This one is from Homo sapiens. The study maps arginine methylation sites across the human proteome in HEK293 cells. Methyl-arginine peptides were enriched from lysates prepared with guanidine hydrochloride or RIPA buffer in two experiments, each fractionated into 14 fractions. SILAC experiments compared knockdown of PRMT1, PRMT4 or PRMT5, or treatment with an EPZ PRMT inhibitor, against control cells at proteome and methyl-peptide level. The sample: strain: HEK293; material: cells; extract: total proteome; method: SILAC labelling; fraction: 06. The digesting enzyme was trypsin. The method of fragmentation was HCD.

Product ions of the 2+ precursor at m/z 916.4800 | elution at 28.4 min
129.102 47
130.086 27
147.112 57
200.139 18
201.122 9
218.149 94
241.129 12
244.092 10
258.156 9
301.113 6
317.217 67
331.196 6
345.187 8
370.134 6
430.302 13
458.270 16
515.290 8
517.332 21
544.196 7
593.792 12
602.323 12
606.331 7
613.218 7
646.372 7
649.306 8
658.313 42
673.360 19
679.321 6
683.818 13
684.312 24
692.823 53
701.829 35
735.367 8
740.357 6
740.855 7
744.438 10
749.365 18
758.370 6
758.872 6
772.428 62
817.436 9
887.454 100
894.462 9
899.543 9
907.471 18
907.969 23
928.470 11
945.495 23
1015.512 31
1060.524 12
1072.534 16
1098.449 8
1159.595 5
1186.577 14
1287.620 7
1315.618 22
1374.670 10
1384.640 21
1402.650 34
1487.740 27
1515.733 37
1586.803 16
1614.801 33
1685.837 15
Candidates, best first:
1. TRSIGSAVDQGNESIVAK	99%
PTMs: none
Chemical formula: C75H130N24O29
Error: +1.0 ppm
Intensity explained: 91%
Species: Homo sapiens
Neutral mass: 1830.945 Da
Order not fixed by the main ion series: T1-R2
Ions assigned: 129.102 is y1-H2O, 130.086 is y1-NH3, 147.112 is y1, 200.139 is y2-H2O, 201.122 is y2-NH3, 218.149 is y2, 241.129 is b2-NH3, 244.092 is int. DQ, 258.156 is b2, 301.113 is int. DQG, 317.217 is y3, 345.187 is b3, 430.302 is y4, 458.270 is b4, 515.290 is b5, 517.332 is y5, 593.792 is b12^2, 602.323 is b6, 646.372 is y6, 649.306 is b13-H2O^2, 658.313 is b13^2, 673.360 is b7, 692.823 is b14-H2O^2, 701.829 is b14^2, 744.438 is a8, 749.365 is b15-H2O^2, 758.370 is b15^2, 758.872 is b15^2 iso1, 772.428 is b8, 817.436 is y8, 887.454 is b9, 907.471 is p-H2O^2, 907.969 is p-NH3^2, 928.470 is y9-NH3, 945.495 is y9, 1015.512 is b10, 1060.524 is y10, 1072.534 is b11, 1159.595 is y11, 1186.577 is b12, 1287.620 is a13, 1315.618 is b13, 1374.670 is y14, 1384.640 is b14-H2O, 1402.650 is b14, 1487.740 is a15, 1515.733 is b15, 1586.803 is a16, 1614.801 is b16, 1685.837 is b17